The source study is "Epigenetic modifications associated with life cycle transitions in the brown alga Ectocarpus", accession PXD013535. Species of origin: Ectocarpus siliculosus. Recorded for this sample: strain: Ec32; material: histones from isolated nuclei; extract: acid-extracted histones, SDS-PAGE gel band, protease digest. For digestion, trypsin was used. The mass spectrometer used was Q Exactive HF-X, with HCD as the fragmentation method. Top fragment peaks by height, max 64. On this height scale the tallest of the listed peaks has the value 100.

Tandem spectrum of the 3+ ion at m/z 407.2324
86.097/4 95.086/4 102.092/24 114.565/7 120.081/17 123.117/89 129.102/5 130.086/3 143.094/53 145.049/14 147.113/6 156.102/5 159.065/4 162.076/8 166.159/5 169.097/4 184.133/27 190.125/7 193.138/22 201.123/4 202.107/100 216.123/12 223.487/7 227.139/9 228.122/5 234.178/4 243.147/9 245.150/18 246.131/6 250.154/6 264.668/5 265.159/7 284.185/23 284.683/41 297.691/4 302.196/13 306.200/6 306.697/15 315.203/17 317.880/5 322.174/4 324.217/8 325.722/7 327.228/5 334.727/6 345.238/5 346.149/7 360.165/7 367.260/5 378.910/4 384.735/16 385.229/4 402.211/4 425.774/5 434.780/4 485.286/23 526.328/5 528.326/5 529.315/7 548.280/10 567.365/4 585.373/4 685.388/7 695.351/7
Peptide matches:
1. YRVEFPLPAK (90%)
Molecular formula: C59H90N14O14 | Theoretical neutral mass: 1218.6761 Da | Explained intensity: 10% | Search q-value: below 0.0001 | Organism: Ectocarpus siliculosus | Measured neutral mass: 1218.675 Da | Residues the ladder does not order: Y1-E4, P6-L7, P8-A9
What each peak is: imm F = 120.08; y3 = 315.20; b4 = 548.28; b5 = 695.35; y1 = 147.11; y1-H2O = 129.10; imm L/I = 86.10; b3-NH3 = 402.21; y2-NH3 = 201.12; y1-NH3 = 130.09